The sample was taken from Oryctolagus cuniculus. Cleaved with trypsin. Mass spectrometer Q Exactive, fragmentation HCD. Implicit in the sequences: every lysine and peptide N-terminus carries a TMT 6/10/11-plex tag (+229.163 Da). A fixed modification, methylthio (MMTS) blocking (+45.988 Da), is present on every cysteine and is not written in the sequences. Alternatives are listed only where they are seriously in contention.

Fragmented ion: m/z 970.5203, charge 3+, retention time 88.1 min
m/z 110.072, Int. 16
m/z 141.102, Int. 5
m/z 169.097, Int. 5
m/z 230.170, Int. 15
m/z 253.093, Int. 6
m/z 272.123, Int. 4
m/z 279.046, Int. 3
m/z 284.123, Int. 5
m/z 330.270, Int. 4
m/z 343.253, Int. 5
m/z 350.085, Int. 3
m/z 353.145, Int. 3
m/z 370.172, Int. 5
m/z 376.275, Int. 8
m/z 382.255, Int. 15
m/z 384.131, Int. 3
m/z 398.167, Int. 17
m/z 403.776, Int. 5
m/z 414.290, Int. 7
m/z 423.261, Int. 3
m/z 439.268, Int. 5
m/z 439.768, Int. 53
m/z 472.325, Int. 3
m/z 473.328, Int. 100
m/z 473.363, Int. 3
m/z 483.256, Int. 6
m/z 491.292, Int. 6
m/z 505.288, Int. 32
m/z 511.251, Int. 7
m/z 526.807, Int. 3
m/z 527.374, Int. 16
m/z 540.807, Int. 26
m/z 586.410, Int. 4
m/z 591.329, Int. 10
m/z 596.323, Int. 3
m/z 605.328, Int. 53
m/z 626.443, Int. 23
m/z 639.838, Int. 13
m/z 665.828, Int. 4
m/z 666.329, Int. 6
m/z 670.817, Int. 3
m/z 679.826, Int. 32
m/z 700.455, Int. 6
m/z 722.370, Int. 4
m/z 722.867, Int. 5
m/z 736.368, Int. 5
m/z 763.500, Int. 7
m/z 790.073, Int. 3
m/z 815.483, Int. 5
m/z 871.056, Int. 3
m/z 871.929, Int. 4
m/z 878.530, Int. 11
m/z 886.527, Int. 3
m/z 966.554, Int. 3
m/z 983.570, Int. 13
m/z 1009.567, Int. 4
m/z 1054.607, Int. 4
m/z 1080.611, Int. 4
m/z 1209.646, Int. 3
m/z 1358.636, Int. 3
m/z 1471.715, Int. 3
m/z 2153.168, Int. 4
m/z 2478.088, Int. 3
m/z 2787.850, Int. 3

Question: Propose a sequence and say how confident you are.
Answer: LALVHDMAECIVGDIAPADNIPK - firm, 99%

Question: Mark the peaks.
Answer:
H immonium 110.072
internal AP-CO 141.102
internal AP 169.097
cleaved tag 230.170
internal HD 253.093
internal VGD 272.123
internal EC 279.046
internal PAD 284.123
b1+ 343.253
internal AEC 350.085
y1+ 376.275
b5++ 382.255
internal HDM 384.131
internal PADN 398.167
b2+ 414.290
b6++ 439.768
y2+ 473.328
b7++ 505.288
internal PADNI 511.251
b3+ 527.374
b8++ 540.807
y3+ 586.410
b9-H2O++ 596.323
b9++ 605.328
b4+ 626.443
b10-H2O++ 670.817
b10++ 679.826
y4+ 700.455
b11++ 736.368
b5+ 763.500
y5+ 815.483
b14++ 871.929
b6+ 878.530
y6+ 886.527
y7+ 983.570
b7+ 1009.567
y8+ 1054.607
b8+ 1080.611
b9+ 1209.646
b10+ 1358.636

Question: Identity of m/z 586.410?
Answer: m/z 586.410 corresponds to y3+, i.e. the last 3 residues (IPK), charge 1+.

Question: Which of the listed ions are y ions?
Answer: y1, y2, y3, y4, y5, y6, y7 and y8.